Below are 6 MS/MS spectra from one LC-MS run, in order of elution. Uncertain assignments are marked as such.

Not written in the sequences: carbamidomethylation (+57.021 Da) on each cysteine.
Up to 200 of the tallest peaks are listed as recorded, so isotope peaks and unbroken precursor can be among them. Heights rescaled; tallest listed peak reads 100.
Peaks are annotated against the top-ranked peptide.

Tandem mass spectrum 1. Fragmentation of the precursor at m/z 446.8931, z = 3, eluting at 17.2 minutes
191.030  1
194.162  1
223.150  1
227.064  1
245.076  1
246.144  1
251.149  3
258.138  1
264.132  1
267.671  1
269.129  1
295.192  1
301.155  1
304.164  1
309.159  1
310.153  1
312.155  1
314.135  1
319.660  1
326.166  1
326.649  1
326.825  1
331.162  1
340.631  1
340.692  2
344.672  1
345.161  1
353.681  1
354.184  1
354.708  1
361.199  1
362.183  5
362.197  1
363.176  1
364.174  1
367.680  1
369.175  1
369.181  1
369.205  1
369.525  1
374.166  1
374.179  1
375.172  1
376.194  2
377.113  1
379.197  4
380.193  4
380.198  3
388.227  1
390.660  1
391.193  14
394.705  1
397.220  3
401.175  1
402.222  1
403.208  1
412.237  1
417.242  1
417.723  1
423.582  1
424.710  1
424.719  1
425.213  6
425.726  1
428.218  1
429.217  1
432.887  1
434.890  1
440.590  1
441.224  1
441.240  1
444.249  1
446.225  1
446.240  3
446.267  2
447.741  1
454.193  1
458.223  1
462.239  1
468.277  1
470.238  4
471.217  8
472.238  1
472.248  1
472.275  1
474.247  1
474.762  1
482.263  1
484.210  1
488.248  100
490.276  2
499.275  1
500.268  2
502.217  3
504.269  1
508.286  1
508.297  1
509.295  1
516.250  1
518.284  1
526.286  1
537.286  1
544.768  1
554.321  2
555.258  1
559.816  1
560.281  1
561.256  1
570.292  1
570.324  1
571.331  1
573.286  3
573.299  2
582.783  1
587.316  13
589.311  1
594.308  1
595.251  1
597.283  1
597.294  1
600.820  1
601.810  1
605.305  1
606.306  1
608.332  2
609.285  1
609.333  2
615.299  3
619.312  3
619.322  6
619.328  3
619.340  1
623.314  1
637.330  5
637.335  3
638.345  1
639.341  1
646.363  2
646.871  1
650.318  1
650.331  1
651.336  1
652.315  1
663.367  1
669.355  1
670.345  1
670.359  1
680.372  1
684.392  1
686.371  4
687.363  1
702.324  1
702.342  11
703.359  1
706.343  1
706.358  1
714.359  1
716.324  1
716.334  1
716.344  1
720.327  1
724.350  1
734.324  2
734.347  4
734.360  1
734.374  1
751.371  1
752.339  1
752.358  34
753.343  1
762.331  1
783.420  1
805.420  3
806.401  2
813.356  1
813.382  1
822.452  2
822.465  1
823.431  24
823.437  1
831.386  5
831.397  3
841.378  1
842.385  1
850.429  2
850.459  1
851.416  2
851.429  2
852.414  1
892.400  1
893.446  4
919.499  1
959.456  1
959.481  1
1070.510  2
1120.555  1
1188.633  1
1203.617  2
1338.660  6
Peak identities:
  508.29 y4
  637.33 y5
  752.36 y6
  851.43 y7
  488.25 b5
  587.32 b6
  702.34 b7
  831.39 b8
  490.28 y4-18
  619.32 y5-18
  734.35 y6-18
  367.68 y6-18^2
  470.24 b5-18
  813.38 b8-18
  441.22 p-17^3
  1338.66 p
  227.06 int. DE-18
  245.08 int. DE
Potential peptides:
1) YLPGGVDEYIGR | toss-up
2) YLPGGDVEYIGR | long shot
The peaks leave doubt about the order of one residue pair.

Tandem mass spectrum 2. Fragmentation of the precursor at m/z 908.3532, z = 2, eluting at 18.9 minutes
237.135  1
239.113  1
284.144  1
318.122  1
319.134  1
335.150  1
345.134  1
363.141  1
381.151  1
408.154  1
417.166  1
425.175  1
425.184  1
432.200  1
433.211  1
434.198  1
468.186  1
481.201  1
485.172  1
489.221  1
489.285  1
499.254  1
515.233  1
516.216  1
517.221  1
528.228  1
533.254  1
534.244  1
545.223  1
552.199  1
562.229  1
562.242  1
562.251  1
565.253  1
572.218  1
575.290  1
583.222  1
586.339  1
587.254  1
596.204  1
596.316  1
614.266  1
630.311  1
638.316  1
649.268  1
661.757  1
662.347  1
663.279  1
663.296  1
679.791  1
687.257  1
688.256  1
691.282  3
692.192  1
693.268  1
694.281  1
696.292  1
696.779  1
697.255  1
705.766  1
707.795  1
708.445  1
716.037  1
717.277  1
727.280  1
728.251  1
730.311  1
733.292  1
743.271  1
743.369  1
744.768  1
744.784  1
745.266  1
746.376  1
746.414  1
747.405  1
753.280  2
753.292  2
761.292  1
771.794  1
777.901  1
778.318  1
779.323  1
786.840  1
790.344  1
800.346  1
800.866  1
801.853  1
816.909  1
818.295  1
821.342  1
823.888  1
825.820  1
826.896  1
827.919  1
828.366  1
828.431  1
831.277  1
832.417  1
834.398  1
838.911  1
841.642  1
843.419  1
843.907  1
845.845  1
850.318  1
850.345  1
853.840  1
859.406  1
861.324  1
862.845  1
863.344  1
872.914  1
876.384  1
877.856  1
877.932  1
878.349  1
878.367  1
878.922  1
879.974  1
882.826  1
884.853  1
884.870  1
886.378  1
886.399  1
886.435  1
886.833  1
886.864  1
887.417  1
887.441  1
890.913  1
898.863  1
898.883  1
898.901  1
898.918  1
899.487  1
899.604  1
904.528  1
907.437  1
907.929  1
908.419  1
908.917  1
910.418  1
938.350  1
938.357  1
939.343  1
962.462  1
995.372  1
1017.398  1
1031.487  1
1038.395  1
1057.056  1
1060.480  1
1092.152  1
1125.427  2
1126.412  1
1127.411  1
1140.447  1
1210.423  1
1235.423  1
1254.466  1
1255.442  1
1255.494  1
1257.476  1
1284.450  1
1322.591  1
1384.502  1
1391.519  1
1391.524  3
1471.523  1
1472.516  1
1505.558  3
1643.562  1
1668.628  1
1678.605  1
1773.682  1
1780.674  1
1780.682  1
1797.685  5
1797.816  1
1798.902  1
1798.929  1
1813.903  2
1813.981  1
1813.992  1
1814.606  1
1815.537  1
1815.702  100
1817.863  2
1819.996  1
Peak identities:
  335.15 y2
  432.20 y3
  533.25 y4
  693.27 y5
  821.34 y6
  878.37 y7
  1038.40 y8
  1125.43 y9
  1254.47 y10
  1391.52 y11
  1505.56 y12
  753.29 y12^2
  1668.63 y13
  425.18 b3
  562.24 b4
  691.28 b5
  778.32 b6
  938.35 b7
  995.37 b8
  1384.50 b11
  318.12 y2-17
  515.23 y4-18
  516.22 y4-17
  861.32 y7-17
  687.26 y11-18^2
  744.77 y12-17^2
  825.82 y13-18^2
  408.15 b3-17
  545.22 b4-17
  761.29 b6-17
  534.24 a4
  1815.70 p
  745.27 y12-17^2 13C
  779.32 b6 13C
Potential peptides:
1) FYNHESCGQCTPCR | very likely
Mods: only the fixed ones
Molecular formula: C73H106N24O25S3
Explained intensity: 75%
Bond coverage: 12 of 13
Protein's organism: Chryseobacterium nematophagum

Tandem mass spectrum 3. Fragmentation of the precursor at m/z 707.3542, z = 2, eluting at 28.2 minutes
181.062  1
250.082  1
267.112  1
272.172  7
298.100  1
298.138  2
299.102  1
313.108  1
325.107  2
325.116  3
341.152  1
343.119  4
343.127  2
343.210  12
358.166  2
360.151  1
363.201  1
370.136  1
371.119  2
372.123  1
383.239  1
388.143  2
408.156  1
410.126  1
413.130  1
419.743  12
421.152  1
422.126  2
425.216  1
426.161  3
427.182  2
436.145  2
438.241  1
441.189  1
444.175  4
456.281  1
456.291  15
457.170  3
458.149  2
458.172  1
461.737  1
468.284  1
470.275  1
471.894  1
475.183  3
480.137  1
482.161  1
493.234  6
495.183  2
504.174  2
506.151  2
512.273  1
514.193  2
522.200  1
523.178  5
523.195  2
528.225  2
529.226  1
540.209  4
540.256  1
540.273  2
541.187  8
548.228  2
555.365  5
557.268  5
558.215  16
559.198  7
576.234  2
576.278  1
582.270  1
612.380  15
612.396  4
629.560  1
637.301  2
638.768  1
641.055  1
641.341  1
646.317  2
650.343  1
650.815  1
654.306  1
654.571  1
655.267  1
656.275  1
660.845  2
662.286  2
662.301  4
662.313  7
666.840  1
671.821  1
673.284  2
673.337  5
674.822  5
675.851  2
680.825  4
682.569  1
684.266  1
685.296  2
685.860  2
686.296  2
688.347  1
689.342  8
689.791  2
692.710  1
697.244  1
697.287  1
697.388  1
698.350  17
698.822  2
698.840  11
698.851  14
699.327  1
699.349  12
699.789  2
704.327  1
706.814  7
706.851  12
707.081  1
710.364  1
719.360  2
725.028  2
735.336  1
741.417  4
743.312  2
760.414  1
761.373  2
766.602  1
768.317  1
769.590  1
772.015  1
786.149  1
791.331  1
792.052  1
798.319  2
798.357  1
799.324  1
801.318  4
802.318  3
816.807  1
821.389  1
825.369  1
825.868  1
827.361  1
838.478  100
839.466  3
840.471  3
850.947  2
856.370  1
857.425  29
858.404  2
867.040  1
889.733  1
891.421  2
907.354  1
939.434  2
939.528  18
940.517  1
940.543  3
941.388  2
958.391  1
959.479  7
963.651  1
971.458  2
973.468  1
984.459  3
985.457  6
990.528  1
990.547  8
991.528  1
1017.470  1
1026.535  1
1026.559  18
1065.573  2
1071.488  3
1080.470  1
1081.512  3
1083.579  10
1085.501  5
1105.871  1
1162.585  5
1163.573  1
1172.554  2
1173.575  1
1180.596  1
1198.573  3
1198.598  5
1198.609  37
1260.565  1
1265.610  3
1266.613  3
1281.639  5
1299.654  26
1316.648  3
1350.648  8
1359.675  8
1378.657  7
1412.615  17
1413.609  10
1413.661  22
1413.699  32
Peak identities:
  576.28 y4
  673.34 y5
  857.43 y7
  971.46 y8
  1085.50 y9
  1198.57 y10
  557.27 b5
  1081.51 b10
  1180.60 y10-18
  425.22 b4-18
  637.30 b6-17
  821.39 b8-17
  698.35 p-18^2
  698.82 p-17^2
  698.85 p-18^2 13C
  699.33 p-17^2 13C
  699.35 p-18^2 13C2
Potential peptides:
1) TNINNPSPENWK | very likely
Mods: none
Molecular formula: C61H92N18O21
Explained intensity: 12%
Bond coverage: 7 of 11
Protein's organism: Chryseobacterium nematophagum

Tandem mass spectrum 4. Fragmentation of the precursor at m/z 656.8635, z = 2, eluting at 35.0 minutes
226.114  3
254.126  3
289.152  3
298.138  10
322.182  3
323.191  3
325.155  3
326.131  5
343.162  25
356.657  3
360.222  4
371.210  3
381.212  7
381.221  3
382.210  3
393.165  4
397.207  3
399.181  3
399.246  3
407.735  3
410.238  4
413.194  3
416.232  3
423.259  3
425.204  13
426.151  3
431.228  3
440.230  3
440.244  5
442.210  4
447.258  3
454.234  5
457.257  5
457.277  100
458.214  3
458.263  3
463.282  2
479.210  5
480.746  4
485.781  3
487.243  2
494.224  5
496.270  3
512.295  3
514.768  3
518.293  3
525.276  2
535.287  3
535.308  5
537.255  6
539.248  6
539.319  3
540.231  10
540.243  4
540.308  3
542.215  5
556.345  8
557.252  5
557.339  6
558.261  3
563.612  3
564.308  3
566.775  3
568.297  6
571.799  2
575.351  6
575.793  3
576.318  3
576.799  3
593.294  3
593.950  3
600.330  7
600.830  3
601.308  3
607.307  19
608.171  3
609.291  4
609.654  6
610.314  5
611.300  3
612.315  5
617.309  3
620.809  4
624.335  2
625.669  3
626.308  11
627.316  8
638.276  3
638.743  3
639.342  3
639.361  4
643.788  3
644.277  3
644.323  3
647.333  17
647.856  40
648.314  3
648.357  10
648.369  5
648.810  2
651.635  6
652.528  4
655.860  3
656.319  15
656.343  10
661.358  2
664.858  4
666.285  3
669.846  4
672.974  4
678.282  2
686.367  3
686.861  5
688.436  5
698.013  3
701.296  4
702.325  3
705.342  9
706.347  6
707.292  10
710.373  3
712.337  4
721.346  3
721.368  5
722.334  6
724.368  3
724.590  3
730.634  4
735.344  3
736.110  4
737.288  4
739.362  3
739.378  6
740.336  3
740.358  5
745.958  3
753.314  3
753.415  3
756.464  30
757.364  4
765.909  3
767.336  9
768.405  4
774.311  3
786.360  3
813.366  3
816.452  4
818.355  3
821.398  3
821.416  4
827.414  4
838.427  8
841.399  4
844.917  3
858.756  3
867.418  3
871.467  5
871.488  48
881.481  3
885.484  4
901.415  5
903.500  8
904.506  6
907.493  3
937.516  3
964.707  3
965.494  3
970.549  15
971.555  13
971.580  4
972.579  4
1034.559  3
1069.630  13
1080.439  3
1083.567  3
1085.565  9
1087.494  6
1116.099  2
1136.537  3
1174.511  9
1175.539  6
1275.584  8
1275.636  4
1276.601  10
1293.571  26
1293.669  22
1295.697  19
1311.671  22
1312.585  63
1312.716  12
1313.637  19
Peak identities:
  360.22 y3
  457.28 y4
  556.35 y5
  756.46 y7
  871.49 y8
  970.55 y9
  485.78 y9^2
  1069.63 y10
  535.31 y10^2
  343.16 b3
  557.25 b5
  757.36 b7
  440.24 y4-17
  539.32 y5-17
  325.16 b3-18
  326.13 b3-17
  425.20 b4-17
  539.25 b5-18
  540.23 b5-17
  739.36 b7-18
  740.36 b7-17
  838.43 b8-18
  1034.56 b10-18
  647.86 p-18^2
  1312.72 p
  410.24 int. VPVN
  558.26 b5 13C
  648.36 p-18^2 13C
  971.56 y9 13C
Potential peptides:
1) QDVVDVTVPVNK | near certain
Mods: none
Molecular formula: C57H97N15O20
Explained intensity: 33%
Bond coverage: 7 of 11
Probable co-eluting peptide: HSWMYPEFSK (2+), giving y3 381.21, b4 542.22, y5 607.31, y7 901.42, y8 1087.49

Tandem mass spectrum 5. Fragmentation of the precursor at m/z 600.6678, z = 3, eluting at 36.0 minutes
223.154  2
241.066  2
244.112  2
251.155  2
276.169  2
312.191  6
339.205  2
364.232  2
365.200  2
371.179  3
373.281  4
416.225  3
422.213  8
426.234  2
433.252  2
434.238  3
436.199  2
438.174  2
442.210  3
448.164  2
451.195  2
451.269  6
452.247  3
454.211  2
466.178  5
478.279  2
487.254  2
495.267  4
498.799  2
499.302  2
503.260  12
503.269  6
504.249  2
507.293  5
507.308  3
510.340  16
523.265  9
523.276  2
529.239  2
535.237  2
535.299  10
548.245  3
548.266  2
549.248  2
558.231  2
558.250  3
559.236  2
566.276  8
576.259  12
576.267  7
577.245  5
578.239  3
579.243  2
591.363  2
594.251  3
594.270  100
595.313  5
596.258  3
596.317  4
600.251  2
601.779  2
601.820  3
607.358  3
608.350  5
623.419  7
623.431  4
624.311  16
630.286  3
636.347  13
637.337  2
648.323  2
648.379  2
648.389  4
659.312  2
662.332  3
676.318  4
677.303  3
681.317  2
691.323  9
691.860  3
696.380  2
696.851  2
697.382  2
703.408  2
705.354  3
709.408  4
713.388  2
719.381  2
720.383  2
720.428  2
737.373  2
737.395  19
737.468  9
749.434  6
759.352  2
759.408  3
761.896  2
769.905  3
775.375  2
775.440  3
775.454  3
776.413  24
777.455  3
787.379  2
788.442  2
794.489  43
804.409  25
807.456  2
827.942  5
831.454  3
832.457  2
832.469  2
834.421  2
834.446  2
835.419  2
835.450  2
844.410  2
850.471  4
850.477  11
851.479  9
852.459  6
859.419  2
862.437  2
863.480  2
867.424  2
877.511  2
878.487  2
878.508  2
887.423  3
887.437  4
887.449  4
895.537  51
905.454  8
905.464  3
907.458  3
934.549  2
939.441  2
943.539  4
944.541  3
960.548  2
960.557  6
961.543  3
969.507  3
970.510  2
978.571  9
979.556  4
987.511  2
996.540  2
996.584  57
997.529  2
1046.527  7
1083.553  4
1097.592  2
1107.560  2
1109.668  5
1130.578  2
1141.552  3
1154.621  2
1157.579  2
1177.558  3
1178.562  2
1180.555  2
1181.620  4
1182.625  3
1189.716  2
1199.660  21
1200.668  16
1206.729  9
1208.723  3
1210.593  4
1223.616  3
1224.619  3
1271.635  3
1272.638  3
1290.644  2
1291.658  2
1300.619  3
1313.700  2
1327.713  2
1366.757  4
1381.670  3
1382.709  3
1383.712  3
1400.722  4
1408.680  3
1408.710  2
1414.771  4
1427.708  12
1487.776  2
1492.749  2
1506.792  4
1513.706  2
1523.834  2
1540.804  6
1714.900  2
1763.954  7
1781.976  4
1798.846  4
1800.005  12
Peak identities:
  373.28 y3
  510.34 y4
  623.42 y5
  737.47 y6
  794.49 y7
  895.54 y8
  996.58 y9
  498.80 y9^2
  1109.67 y10
  1206.73 y11
  1366.76 y12
  276.17 b2
  434.24 b4
  594.27 b5
  691.32 b6
  804.41 b7
  905.45 b8
  1177.56 b11
  1290.64 b12
  1427.71 b13
  1540.80 b14
  777.46 y7-17
  978.57 y9-18
  979.56 y9-17
  827.94 y15-17^2
  416.23 b4-18
  576.26 b5-18
  577.25 b5-17
  787.38 b7-17
  887.45 b8-18
  523.27 b10-18^2
  1272.64 b12-18
  705.35 b13-18^2
  761.90 b14-18^2
  566.28 a5
  776.41 a7
  312.19 int. PIT
  364.23 int. LHI
  422.21 int. GNLH
  466.18 int. FGTC
  478.28 int. NLHI
  1178.56 b11 13C
  1291.66 b12 13C
Potential peptides:
1) KFGTCPITTGNLHILK | near certain
Mods: only the fixed ones
Molecular formula: C81H134N22O22S
Explained intensity: 48%
Bond coverage: 12 of 15

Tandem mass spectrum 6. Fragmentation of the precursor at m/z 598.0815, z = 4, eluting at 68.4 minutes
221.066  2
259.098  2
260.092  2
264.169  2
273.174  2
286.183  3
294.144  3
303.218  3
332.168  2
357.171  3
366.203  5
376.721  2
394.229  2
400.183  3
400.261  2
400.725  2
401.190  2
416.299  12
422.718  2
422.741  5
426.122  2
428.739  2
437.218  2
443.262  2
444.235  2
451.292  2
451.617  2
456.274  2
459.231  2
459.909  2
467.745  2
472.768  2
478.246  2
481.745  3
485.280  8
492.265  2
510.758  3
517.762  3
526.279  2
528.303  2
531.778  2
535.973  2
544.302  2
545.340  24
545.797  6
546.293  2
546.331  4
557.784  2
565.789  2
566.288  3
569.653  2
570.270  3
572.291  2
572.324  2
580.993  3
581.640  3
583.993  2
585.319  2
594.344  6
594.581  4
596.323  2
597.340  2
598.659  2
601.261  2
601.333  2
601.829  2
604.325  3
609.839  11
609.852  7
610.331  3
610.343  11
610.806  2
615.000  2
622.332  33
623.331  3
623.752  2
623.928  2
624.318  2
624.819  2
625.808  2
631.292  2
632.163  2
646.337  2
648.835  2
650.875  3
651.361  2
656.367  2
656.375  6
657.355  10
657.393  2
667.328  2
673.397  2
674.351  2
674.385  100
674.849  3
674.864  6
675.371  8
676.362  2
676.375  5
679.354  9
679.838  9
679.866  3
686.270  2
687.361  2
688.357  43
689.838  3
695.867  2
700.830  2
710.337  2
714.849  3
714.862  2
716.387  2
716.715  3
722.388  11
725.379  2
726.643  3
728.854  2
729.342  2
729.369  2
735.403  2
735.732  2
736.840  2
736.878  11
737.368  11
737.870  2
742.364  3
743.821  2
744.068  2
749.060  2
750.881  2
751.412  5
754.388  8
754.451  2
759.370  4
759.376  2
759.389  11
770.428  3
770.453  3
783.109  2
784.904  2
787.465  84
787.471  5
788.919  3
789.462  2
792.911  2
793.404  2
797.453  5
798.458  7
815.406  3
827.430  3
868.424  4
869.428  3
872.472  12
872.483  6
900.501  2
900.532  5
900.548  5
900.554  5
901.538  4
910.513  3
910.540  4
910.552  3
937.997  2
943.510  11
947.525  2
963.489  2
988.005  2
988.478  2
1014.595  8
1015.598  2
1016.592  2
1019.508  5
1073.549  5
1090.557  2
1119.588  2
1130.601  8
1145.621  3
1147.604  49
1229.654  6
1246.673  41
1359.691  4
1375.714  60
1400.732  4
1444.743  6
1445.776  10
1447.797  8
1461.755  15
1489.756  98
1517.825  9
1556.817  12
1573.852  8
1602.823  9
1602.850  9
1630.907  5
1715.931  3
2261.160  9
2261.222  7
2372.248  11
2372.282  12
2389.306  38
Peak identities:
  303.22 y2
  416.30 y3
  545.34 y4
  273.17 y4^2
  674.39 y5
  787.47 y6
  900.55 y7
  1014.60 y8
  572.32 y9^2
  1517.83 y13
  1630.91 y14
  544.30 y14^3
  735.40 y19^3
  2261.22 y20
  485.28 b5
  622.33 b6
  759.39 b7
  872.47 b8
  943.51 b9
  545.80 b10^2
  1147.60 b11
  1246.67 b12
  1375.71 b13
  688.36 b13^2
  1489.76 b14
  1602.85 b15
  1715.93 b16
  286.18 y2-17
  264.17 y4-18^2
  656.38 y5-18
  657.36 y5-17
  770.45 y6-17
  604.33 b6-18
  742.36 b7-17
  1073.55 b10-17
  565.79 b11-17^2
  1229.65 b12-17
  679.35 b13-18^2
  679.84 b13-17^2
  736.88 b14-17^2
  792.91 b15-18^2
  793.40 b15-17^2
  1461.76 a14
  2389.31 p
  400.18 int. GVEN
  437.22 int. EGIH
  401.19 int. GVEN 13C
  546.29 b10^2 13C
  623.33 b6 13C
  735.73 y19^3 13C
  1015.60 y8 13C
Potential peptides:
1) KGEGIHHLAFGVENILEEIKR | near certain
Mods: none
Molecular formula: C107H173N31O31
Explained intensity: 61%
Bond coverage: 17 of 20
Protein's organism: Chryseobacterium nematophagum

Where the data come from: Biological source: Chryseobacterium nematophagum. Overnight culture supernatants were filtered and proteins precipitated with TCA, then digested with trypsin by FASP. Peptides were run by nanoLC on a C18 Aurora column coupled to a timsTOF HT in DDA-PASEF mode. Experimental condition: material: culture supernatant (secreted proteins); time: overnight culture; extract: TCA precipitation. Protease for the digest: trypsin. Analysis was carried out on timsTOF HT.